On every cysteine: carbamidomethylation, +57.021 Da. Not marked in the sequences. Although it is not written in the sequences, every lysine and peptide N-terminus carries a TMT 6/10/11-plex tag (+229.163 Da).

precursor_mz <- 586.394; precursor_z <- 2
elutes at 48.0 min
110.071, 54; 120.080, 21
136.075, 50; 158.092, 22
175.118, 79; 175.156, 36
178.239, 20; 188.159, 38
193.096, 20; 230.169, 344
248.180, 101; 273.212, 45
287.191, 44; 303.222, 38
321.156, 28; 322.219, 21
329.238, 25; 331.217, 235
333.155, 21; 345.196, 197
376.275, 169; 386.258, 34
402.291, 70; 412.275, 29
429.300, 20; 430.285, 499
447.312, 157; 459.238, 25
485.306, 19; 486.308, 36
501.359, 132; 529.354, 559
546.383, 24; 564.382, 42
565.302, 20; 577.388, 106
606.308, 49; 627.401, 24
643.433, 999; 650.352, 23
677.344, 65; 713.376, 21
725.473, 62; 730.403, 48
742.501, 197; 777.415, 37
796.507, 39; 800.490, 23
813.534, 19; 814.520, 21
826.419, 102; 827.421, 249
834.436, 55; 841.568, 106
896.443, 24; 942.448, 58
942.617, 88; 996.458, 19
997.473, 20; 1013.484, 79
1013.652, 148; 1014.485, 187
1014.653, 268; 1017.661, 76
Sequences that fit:
1. TVVPVAK (0.99)
Modifications: only the fixed ones
Monoisotopic mass: 1170.7742 Da
Matched intensity: 59%
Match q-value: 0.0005
Taxon: Felis catus
Measured neutral mass: 1170.773 Da
Interpreted peaks: intact tag 230.17 | a1 303.22 | y4++ 322.22 | b1 331.22 | y1 376.28 | a2 402.29 | b2-H2O 412.28 | y2-H2O 429.30 | b2 430.29 | y2 447.31 | a3 501.36 | b3 529.35 | y3 546.38 | precursor-H2O++ 577.39 | y4 643.43 | b5 725.47 | y5 742.50 | b6 796.51 | y6 841.57

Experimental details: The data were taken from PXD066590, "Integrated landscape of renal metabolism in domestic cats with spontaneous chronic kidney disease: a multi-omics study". Origin (species): Felis catus. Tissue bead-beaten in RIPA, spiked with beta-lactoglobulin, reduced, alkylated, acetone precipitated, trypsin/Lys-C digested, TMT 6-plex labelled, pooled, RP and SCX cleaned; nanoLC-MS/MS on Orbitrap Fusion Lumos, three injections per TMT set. Conditions of this sample: material: kidney cortex. Proteins were proteolysed with trypsin. The measurements were made on Orbitrap Fusion Lumos.